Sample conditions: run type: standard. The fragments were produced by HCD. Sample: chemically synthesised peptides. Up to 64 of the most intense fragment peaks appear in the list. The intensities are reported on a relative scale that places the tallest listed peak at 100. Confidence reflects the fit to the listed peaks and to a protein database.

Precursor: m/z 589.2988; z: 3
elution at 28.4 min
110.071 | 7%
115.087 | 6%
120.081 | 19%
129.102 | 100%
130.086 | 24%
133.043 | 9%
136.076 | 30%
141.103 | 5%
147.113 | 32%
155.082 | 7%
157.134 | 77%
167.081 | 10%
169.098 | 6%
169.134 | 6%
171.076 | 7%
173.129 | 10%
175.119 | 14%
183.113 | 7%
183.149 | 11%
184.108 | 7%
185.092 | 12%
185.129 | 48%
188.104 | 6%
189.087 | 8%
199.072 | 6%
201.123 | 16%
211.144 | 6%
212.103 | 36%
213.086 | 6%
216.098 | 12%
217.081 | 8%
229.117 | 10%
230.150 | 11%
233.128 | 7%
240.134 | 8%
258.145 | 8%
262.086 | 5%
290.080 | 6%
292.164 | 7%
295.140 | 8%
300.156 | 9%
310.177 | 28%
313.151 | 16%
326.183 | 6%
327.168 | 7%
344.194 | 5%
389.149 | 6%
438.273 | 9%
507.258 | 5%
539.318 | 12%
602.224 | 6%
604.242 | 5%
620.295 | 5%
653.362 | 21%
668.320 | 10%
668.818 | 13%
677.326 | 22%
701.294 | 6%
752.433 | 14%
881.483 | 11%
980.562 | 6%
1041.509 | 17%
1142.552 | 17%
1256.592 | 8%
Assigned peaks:
147.11: y1
310.18: y2
438.27: y3
539.32: y4
653.36: y5
752.43: y6
881.48: y7
1041.51: y8
1142.55: y9
1256.59: y10
677.33: y11++
185.13: b2
129.10: y1-H2O
130.09: y1-NH3
292.16: y2-H2O
620.30: y10-NH3++
668.32: y11-H2O++
668.82: y11-NH3++
157.13: a2
184.11: internal PN-CO
185.09: internal DP-CO
188.10: internal NT-CO
201.12: internal ID-CO
212.10: internal PN
213.09: internal DP
216.10: internal NT
229.12: internal ID
230.15: internal TK
262.09: internal TC(cam)
290.08: internal C(cam)E
295.14: internal PNT-H2O
300.16: internal AID
313.15: internal PNT
326.18: internal NTK-H2O
344.19: internal NTK
389.15: internal C(cam)EV
507.26: internal NTKY
602.22: internal PNTC(cam)E
701.29: internal PNTC(cam)EV
133.04: Imm-C(cam)
136.08: Imm-Y
Putative IDs:
* LAIDPNTC(cam)EVNTKYK, 99%
Calculated monoisotopic mass: 1764.8716 Da
Explained intensity: 80%
Precursor neutral mass: 1764.875 Da
Residues whose order the peaks leave open: L1-A2, I3-D4